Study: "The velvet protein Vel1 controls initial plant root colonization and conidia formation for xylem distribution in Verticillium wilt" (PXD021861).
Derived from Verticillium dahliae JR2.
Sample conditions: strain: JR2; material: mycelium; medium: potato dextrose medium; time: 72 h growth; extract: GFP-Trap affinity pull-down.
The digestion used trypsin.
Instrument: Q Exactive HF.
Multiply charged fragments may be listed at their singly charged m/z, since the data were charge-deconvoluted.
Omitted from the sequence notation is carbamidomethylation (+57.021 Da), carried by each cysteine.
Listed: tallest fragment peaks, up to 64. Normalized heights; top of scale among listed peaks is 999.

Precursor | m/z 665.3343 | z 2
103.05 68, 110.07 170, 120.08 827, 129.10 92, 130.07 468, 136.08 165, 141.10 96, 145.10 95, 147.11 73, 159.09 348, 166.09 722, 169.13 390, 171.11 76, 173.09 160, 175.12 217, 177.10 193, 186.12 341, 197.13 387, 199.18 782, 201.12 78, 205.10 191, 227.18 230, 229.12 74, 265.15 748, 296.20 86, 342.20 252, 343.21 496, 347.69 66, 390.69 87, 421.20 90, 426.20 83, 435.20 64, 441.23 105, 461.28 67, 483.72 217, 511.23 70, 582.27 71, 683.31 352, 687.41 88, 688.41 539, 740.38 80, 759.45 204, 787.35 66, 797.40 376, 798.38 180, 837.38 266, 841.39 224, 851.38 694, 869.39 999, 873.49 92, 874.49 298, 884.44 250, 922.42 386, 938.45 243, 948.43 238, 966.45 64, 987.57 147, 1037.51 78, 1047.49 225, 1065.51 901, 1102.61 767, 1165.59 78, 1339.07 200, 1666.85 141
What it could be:
  ATGNTHTWPVVF (high, 99%)
Theoretical neutral mass: 1328.6513 Da
Precursor mass error: +2.0 ppm
Share of listed intensity explained: 50%
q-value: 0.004
Stretches of unproven order: A1-T2, G3-H6
Ion assignments:
| m/z | ion |
|---|---|
| 166.09 | y1 |
| 265.15 | y2 |
| 461.28 | y4 |
| 173.09 | b2 |
| 582.27 | b6 |
| 683.31 | b7 |
| 869.39 | b8 |
| 435.20 | b8++ |
| 966.45 | b9 |
| 483.72 | b9++ |
| 1065.51 | b10 |
| 851.38 | b8-H2O |
| 426.20 | b8-H2O++ |
| 948.43 | b9-H2O |
| 1047.49 | b10-H2O |
| 145.10 | a2 |
| 841.39 | a8 |
| 938.45 | a9 |
| 1037.51 | a10 |
| 169.13 | internal PV-CO |
| 197.13 | internal PV |
| 296.20 | internal PVV |
| 110.07 | Imm-H |
| 120.08 | Imm-F |
| 159.09 | Imm-W |